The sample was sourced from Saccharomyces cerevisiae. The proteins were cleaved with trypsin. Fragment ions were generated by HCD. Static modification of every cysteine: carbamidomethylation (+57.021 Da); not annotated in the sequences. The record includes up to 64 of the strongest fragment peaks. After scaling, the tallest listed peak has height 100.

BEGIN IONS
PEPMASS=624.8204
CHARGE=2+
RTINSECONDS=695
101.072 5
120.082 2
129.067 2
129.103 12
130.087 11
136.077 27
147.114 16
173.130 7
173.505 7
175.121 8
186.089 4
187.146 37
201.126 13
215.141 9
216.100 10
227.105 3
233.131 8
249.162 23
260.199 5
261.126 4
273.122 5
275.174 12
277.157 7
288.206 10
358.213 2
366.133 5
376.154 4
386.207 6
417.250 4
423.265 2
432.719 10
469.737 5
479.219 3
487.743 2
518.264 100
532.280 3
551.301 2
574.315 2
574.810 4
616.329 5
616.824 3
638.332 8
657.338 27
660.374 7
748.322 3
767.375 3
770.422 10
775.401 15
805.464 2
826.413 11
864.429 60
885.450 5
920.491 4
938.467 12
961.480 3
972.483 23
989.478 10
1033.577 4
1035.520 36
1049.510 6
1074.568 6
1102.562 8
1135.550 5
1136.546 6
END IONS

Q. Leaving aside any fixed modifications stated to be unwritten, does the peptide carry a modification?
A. The answer is no.

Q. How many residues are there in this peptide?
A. 10 residues.

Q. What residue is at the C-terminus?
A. It is arginine (R).

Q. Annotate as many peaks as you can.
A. 175.121 y1 | 657.338 y5 | 770.422 y6 | 885.450 y7 | 972.483 y8 | 1135.550 y9 | 277.157 b2 | 479.219 b4 | 249.162 a2 | 366.133 int. YSD | 101.072 immonium Q | 136.077 immonium Y | 1136.546 y9 isotope

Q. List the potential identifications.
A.
#1 IYSDLPQQER (confident)